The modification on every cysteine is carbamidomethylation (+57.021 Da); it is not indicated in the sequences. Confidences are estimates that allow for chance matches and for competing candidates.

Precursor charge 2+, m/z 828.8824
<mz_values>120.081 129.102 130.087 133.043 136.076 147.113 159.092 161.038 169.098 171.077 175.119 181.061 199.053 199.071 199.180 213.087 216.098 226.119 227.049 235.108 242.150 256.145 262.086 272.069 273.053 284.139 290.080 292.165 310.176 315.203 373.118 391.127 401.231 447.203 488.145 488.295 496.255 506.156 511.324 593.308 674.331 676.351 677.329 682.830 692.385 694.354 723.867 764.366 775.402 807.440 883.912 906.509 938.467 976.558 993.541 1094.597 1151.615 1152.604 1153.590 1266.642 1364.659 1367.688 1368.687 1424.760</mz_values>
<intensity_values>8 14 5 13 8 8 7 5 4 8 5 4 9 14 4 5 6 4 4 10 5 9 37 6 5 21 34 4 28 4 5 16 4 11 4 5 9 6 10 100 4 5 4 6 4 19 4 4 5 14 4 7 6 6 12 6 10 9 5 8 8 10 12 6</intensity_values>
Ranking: {"CETDGTSVLTPWYK": "99%"}
Source protein: Nuclear cap-binding protein subunit 1 (NCBP1, Q09161)
Protein's organism: Homo sapiens
Neutral mass: 1655.750 Da
Residues the ladder does not order: C1-E2
Peak assignments: {"129.102": "y1-H2O+", "130.087": "y1-NH3+", "133.043": "a1+", "136.076": "Y immonium", "147.113": "y1+", "159.092": "W immonium", "256.145": "internal-PW-CO", "262.086": "a2+", "272.069": "b2-H2O+", "284.139": "internal-PW", "290.080": "b2+", "292.165": "y2-H2O+", "310.176": "y2+", "373.118": "b3-H2O+", "391.127": "b3+", "447.203": "internal-PWY", "488.145": "b4-H2O+", "496.255": "y3+", "506.156": "b4+", "593.308": "y4+", "676.351": "y5-H2O+", "677.329": "y5-NH3+", "694.354": "y5+", "807.440": "y6+", "906.509": "y7+", "993.541": "y8+", "1094.597": "y9+", "1151.615": "y10+", "1266.642": "y11+", "1367.688": "y12+", "1368.687": "y12+ iso1"}

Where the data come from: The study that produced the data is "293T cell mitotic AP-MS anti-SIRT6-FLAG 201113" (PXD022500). Sample origin: Homo sapiens. Recorded for this sample: strain: HEK293T; material: cells; treatment: paclitaxel (mitotic arrest); time: mitosis; medium: DMEM with 10% fetal bovine serum; extract: anti-FLAG immunoprecipitation, in-gel digest. The peptides result from digestion with trypsin. Fragmentation by HCD; spectra measured on Q Exactive HF.